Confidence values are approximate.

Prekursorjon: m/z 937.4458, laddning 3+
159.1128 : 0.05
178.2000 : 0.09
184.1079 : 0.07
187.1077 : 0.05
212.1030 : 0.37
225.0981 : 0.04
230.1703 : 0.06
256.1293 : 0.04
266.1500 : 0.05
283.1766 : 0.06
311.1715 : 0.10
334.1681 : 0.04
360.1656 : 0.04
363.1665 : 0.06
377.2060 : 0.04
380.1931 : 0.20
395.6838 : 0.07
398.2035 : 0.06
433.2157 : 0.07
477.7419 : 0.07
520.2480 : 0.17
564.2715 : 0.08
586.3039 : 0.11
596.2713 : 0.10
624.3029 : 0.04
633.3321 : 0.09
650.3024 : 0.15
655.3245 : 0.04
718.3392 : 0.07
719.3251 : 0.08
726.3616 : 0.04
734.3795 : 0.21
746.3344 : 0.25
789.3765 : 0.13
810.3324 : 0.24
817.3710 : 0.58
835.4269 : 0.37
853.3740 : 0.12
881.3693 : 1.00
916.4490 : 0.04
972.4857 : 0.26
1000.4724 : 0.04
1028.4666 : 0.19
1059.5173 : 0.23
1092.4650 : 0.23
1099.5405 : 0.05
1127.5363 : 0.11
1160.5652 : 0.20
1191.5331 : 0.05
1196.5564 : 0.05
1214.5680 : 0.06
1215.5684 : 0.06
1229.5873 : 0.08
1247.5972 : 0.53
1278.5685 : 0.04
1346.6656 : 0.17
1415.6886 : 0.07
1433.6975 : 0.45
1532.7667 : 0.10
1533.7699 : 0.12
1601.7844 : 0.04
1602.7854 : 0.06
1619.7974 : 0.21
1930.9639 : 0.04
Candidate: [+229.1629]-M[+15.9949]SGEC[+57.0215]APNVSVSVSTSHTTISGGGSR
Confidence: 0.99
Competing matches: none in contention
Modified residues: a TMT 6/10/11-plex tag on the N-terminus, oxidation on M1 and carbamidomethylation on C5
Share of listed intensity explained: 84%
Backbone bonds with an ion: 18 of 25
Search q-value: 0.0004
Protein's organism: Homo sapiens
Precursor neutral mass: 2809.316 Da
Stretches of unproven order: S2-E4, P7-N8, G22-R26
Explained peaks: y5 (433.2157), y6 (520.2480), y7 (633.3321), y8 (734.3795), y9 (835.4269), y10 (972.4857), y11 (1059.5173), y12 (1160.5652), y13 (1247.5972), y13 2+ (624.3029), y14 (1346.6656), y15 (1433.6975), y16 (1532.7667), y17 (1619.7974), b1 (377.2060), b4 (650.3024), b5 (810.3324), b6 (881.3693), b8 (1092.4650), b9 (1191.5331), b10 (1278.5685), y10-H2O 2+ (477.7419), y13-H2O (1229.5873), y15-H2O (1415.6886), y17-H2O (1601.7844), y17-NH3 (1602.7854), b4-CH4SO (586.3039), b5-CH4SO (746.3344), b6-CH4SO (817.3710), b8-CH4SO (1028.4666), b9-CH4SO (1127.5363), b10-CH4SO (1214.5680), a6 (853.3740), VS-CO internal (159.1128), PN-CO internal (184.1079), VS internal (187.1077), PN internal (212.1030), SH internal (225.0981), PNV internal (311.1715), PNVS internal (398.2035), whole tag (230.1703), b10-CH4SO isotope (1215.5684), y16 isotope (1533.7699)

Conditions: The origin of the sample is Mus musculus. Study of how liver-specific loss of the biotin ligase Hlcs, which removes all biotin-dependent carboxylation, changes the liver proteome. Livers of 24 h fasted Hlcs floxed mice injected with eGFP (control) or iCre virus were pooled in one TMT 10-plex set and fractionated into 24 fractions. The peptides come from proteins digested with trypsin. Instrument: Orbitrap Fusion Lumos; fragmentation: HCD.